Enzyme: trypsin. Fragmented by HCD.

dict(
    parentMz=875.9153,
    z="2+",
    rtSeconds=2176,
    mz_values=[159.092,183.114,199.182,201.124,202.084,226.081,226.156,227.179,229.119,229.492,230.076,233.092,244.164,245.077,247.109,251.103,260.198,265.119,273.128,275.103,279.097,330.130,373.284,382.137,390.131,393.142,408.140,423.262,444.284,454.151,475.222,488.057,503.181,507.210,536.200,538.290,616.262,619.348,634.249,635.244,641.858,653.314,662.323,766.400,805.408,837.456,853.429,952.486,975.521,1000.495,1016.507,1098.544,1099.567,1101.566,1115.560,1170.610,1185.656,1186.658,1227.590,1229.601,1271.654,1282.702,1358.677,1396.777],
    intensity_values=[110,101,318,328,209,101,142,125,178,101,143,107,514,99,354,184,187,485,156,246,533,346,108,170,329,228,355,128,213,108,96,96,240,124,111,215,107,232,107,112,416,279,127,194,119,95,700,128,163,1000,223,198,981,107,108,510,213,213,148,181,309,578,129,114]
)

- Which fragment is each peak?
  y2 = 260.20; y3 = 423.26; y4 = 538.29; y5 = 653.31; y6 = 766.40; y7 = 853.43; y8 = 1000.50; y9 = 1099.57; y10 = 1170.61; y11 = 1271.65; y12 = 1358.68; b2 = 279.10; b3 = 393.14; b6-H2O = 634.25; a2 = 251.10; internal-IDDY = 507.21

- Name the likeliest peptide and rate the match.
  YDNSTAVFSIDDYIK - near certain

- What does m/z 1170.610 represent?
  At m/z 1170.610: y10, corresponding to the last 10 residues (AVFSIDDYIK), charge 1+.

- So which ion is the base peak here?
  The ion y8 accounts for m/z 1000.495: the last 8 residues (FSIDDYIK), charge 1+.

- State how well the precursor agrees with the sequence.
  By calculation the m/z is 875.9121, which means an error of +3.6 ppm.